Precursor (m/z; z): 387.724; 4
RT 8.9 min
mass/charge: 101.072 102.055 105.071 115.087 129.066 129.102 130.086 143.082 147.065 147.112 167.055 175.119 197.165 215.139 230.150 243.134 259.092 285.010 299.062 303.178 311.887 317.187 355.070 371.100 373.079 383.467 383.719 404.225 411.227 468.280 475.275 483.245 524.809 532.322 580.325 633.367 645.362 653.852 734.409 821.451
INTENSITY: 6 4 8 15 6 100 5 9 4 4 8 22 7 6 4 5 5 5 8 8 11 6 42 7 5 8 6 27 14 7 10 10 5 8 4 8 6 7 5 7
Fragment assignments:
| m/z | ion |
|---|---|
| 101.072 | Imm-Q |
| 102.055 | Imm-E |
| 175.119 | y1 |
| 303.178 | y2 |
| 317.187 | y5++ |
| 383.467 | p-NH3++++ |
| 383.719 | p-NH3++++ isotope |
| 404.225 | y3 |
| 411.227 | y7++ |
| 475.275 | y8++ |
| 483.245 | b4-NH3 |
| 524.809 | y9++ |
| 532.322 | y4 |
| 580.325 | y10-H2O++ |
| 633.367 | y5 |
| 653.852 | y11++ |
| 734.409 | y6 |
| 821.451 | y7 |
Assignment: KIEEVKSTTKTQR
Match confidence: confident, 99%
Not ruled out: none
Chemical formula: C65H118N20O23
Monoisotopic mass: 1546.8679 Da
Bonds covered: 10 of 12
From protein: RuvB-like 1 (RUVBL1, Q9Y265)
Location: 2-14

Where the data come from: The biological material was derived from Homo sapiens. Recorded for this sample: material: ejaculated spermatozoa. The proteins had been digested by trypsin. The fragments were produced by HCD.